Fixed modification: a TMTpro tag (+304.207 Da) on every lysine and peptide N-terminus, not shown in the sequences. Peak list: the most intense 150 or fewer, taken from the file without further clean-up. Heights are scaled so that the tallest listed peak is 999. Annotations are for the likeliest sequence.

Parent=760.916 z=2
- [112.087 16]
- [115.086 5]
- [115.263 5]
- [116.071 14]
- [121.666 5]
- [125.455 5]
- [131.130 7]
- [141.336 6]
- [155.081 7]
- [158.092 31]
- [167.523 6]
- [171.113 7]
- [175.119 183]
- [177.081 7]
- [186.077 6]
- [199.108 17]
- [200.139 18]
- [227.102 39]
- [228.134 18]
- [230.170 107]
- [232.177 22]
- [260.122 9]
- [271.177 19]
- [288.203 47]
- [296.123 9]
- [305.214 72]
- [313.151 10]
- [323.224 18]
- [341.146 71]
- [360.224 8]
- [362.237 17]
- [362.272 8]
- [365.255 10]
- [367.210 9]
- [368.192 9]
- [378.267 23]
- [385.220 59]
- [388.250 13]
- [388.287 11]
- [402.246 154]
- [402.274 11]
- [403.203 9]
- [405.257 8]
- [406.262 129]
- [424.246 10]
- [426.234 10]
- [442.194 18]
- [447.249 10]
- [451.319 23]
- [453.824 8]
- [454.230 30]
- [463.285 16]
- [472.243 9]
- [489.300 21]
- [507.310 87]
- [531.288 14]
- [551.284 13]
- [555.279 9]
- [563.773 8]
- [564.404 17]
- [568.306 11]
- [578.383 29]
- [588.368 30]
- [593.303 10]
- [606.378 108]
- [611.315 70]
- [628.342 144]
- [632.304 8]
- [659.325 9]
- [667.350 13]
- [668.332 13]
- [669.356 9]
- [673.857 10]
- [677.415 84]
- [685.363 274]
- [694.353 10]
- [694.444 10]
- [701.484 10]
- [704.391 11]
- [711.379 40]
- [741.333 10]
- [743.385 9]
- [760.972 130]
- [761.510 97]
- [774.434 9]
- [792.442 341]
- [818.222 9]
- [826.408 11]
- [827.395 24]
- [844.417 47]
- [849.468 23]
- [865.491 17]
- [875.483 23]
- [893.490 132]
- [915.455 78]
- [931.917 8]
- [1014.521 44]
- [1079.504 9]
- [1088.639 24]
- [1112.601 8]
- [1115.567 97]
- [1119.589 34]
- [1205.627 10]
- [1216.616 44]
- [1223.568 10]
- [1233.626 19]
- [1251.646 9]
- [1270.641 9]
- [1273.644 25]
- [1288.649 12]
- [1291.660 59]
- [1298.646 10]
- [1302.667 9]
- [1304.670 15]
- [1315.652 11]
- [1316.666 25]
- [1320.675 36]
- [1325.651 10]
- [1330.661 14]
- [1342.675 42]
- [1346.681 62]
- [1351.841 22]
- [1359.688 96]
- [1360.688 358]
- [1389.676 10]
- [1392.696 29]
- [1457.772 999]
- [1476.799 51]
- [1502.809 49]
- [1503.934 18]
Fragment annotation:
112.087,immonium R-NH3
158.092,y1-NH3
171.113,int(VA)
175.119,y1
199.108,int(TP)
200.139,int(NL-CO)
227.102,int(PE)
228.134,int(NL)
271.177,y2-NH3
288.203,y2
305.214,tag ion
341.146,int(PEN)
378.267,a1
385.220,y3-NH3
402.246,y3
406.262,b1
442.194,int(TPEN)
454.230,int(PENL)
489.300,b2-H2O
507.310,b2
531.288,y4
578.383,a3
588.368,b3-H2O
606.378,b3
611.315,y5-NH3
628.342,y5
677.415,b4
711.379,y6-H2O
774.434,b5-H2O
792.442,b5
826.408,y7-H2O
827.395,y7-NH3
844.417,y7
865.491,a6
875.483,b6-H2O
893.490,b6
915.455,y8
1014.521,y9
1115.567,y10
1119.589,b8
1205.627,a9
1233.626,b9
Leading candidate: TTVADTPENLR, probability 99%
Modifications: only the fixed ones | Elemental formula: C58[13C]7H110N16[15N]2O23 | Intensity explained: 43% | Backbone bonds with an ion: 10 of 10 | Protein: LIM zinc-binding domain-containing Nebulette (Nebl, Q9DC07) | Measured neutral mass: 1519.817 Da | Order not fixed by the main ion series: none

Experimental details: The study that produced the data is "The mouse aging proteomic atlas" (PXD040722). The sample was taken from Mus musculus. Conditions of this sample: strain: C57BL/6J; genotype: wild type; mixed in run: ages 6, 15, 24 and 30 months. The protein sample was treated with trypsin for digestion. Mass spectrometer: Orbitrap Fusion Lumos.